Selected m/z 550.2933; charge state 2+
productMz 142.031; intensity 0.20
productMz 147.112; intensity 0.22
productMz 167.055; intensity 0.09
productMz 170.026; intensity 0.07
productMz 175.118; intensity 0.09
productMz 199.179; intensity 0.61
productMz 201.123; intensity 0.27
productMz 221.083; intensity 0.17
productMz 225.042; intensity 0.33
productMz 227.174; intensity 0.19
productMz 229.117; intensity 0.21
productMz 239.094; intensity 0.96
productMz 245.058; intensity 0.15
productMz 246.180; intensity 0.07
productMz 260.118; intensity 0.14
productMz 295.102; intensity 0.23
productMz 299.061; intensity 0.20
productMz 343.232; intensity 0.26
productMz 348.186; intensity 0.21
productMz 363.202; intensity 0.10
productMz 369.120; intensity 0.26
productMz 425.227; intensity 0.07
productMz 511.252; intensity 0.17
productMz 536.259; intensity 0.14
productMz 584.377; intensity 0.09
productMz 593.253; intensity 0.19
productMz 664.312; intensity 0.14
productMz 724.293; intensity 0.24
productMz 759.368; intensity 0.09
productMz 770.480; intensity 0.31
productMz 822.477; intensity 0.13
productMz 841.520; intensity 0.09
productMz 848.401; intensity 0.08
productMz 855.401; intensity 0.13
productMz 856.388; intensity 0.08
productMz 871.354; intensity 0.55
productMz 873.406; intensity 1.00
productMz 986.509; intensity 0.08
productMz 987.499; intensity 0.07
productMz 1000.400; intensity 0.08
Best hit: IINTFYSNK, 99%
Monoisotopic mass: 1098.5710 Da; Mass error: +1.0 ppm; Intensity explained: 31%; Bond coverage: 5 of 8; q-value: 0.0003; Precursor neutral mass: 1098.572 Da; Termini: one end was not made by the enzyme
Ion assignments: 873.41: y(7), 199.18: a(2), 147.11: y(1), 348.19: y(3), 227.17: b(2), 511.25: y(4), 855.40: y(7)-H2O, 759.37: y(6), 856.39: y(7)-NH3

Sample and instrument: The sample comes from Homo sapiens. Conditions of this sample: strain: HCT116; material: cells; treatment: doxorubicin and biotin; dose: doxorubicin 1 µM; biotin 50 µM; time: 24 h; medium: McCoy's 5A with dialyzed FBS; extract: streptavidin enrichment of biotinylated proteins. Digestion: trypsin. Spectra from Q Exactive. Where isotope peaks gave a fragment's charge, it was converted to its singly charged m/z.